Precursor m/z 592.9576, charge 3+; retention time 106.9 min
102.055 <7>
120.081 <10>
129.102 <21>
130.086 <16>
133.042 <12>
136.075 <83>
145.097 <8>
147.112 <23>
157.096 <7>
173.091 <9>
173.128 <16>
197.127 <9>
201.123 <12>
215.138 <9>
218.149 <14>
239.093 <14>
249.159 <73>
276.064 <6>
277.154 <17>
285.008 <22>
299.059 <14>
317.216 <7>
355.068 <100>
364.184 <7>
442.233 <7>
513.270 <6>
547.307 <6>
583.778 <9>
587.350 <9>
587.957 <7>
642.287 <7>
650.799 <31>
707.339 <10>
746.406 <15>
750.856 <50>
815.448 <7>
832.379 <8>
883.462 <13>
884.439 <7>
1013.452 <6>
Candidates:
#1 LYSLC[Carbamidomethyl]DAAHAQTEVAK (99%)
Mods: carbamidomethylation on C5
Molecular formula: C76H121N21O26S
Theoretical neutral mass: 1775.8512 Da
Bonds covered: 11 of 15
Source protein: Mitochondrial import receptor subunit TOM70 (TOMM70, O94826)
Order taken from the database: C5-D6, A10-Q11, T12-E13
Interpreted peaks: immonium E 102.055; y1-H2O 129.102; y1-NH3 130.086; immonium C(cam) 133.042; immonium Y 136.075; y1 147.112; y2-NH3 201.123; y2 218.149; a2 249.159; int. C[Carbamidomethyl]D 276.064; b2 277.154; y3 317.216; b3 364.184; y8(2+) 442.233; y10(2+) 513.270; y5 547.307; y12-NH3(2+) 642.287; y12(2+) 650.799; y13(2+) 707.339; y7 746.406; y14(2+) 750.856; y15(2+) 832.379; y8 883.462; b9-H2O 1013.452

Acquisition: Biological source: Homo sapiens. Peptides were fragmented with HCD.